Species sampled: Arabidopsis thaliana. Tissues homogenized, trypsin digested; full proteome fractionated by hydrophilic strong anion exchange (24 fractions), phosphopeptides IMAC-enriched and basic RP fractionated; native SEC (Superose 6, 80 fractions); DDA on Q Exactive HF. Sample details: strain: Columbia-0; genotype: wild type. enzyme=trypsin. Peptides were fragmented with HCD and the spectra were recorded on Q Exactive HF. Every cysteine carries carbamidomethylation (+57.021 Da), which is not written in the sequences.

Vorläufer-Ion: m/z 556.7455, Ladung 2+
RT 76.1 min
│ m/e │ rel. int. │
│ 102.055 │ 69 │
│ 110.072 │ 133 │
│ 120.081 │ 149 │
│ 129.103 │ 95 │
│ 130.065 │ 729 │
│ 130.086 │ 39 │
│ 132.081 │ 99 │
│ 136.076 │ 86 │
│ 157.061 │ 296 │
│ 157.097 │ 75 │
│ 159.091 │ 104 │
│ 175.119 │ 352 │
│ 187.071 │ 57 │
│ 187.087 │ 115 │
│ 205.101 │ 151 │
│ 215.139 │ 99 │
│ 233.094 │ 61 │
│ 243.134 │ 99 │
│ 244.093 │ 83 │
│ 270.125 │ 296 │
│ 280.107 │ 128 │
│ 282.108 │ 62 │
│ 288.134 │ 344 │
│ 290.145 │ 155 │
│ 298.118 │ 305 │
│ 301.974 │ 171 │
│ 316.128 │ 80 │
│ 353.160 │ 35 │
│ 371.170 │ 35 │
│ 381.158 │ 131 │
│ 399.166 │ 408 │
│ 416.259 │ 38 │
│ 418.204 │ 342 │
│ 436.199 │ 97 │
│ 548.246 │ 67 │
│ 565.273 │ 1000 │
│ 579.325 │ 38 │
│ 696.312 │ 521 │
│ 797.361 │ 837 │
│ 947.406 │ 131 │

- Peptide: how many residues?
  Its length is 8 residues.

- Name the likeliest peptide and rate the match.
  1. EWTMFQDR | 99%

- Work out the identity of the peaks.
  y4+ = 565.27; y6+ = 797.36; y5+ = 696.31; b3-H2O+ = 399.17; y1+ = 175.12; a2+ = 288.13; y3+ = 418.20; b2-H2O+ = 298.12; y2+ = 290.15; int. TM-CO = 205.10; imm F = 120.08; imm W = 159.09; int. QD = 244.09; b2+ = 316.13; a1+ = 102.06; y4-NH3+ = 548.25; int. TM = 233.09

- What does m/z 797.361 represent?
  The peak at m/z 797.361 comes from y6+, that is, the last 6 residues (TMFQDR), charge 1+.